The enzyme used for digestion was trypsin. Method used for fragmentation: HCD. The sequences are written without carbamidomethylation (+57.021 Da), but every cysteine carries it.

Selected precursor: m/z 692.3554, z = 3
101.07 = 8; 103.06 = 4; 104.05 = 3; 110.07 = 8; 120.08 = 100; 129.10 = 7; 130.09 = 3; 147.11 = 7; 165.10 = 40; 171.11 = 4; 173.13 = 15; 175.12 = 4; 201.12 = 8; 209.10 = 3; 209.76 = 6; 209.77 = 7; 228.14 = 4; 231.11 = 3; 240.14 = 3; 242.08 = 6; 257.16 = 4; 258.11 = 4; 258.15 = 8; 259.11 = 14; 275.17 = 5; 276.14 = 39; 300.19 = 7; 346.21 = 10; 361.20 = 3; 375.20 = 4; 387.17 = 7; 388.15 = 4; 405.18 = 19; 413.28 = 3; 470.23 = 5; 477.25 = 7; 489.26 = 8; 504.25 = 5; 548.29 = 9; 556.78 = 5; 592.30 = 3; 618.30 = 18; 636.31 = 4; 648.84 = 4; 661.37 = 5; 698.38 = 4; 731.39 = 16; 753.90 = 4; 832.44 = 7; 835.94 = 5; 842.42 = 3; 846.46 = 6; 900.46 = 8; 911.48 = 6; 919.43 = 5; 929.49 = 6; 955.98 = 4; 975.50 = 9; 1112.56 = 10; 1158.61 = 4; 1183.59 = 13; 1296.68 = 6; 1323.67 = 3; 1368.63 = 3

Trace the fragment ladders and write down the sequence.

With a charge of 3+, the precursor at m/z 692.3554 amounts to 2074.044 Da as a neutral molecule.

Reading from the C-terminal end, the y series starts at water plus a proton (19.018):
y1 147.11: +128.09 = K
y2 275.17: +128.06 = Q
y3 346.21: +71.04 = A
y4 477.25: +131.04 = M
y5 548.29: +71.04 = A
y6 661.37: +113.08 = L/I
y8 846.46: +185.09 = a gap consistent with A + N, or G + Q
y9 975.50: +129.04 = E
y10 1112.56: +137.06 = H
y11 1183.59: +71.03 = A
y12 1296.68: +113.09 = L/I
Mass difference, last y ion to MH+: 778.37 = a stretch that the mass alone does not identify

b ladder (N-terminus first), start = proton (1.007):
b2 276.14: +275.13 = a gap consistent with F + Q, or K + M(+15.99)
b3 405.18: +129.04 = E

Across the two ladders, b 405.18 to the complement of y 1296.68: 374.20 = a stretch that the mass alone does not identify

Combined: (275.13 Da)E(374.20 Da)LAHE(185.09 Da)LAMAQK. These steps give only the mass of each gap. L = Leu or Ile.

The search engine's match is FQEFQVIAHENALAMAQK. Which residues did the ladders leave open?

275.13: FQ, 275.127 by calculation
374.20: FQV, 374.195 by calculation
185.09: NA, 185.080 by calculation
Peptide mass: 2074.031 Da (calculated).

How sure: secure, 99%
Ions assigned:
147.11  y1
275.17  y2
346.21  y3
477.25  y4
548.29  y5
661.37  y6
846.46  y8
975.50  y9
1112.56  y10
556.78  y10²⁺
1183.59  y11
592.30  y11²⁺
1296.68  y12
648.84  y12²⁺
698.38  y13²⁺
835.94  y15²⁺
900.46  y16²⁺
276.14  b2
405.18  b3
129.10  y1-H2O
130.09  y1-NH3
257.16  y2-H2O
258.15  y2-NH3
753.90  y14-NH3²⁺
259.11  b2-NH3
387.17  b3-H2O
388.15  b3-NH3
209.10  internal-AH
228.14  internal-QV
258.11  internal-QE
375.20  internal-FQV
504.25  internal-EFQV
101.07  Imm-Q
104.05  Imm-M
110.07  Imm-H
120.08  Imm-F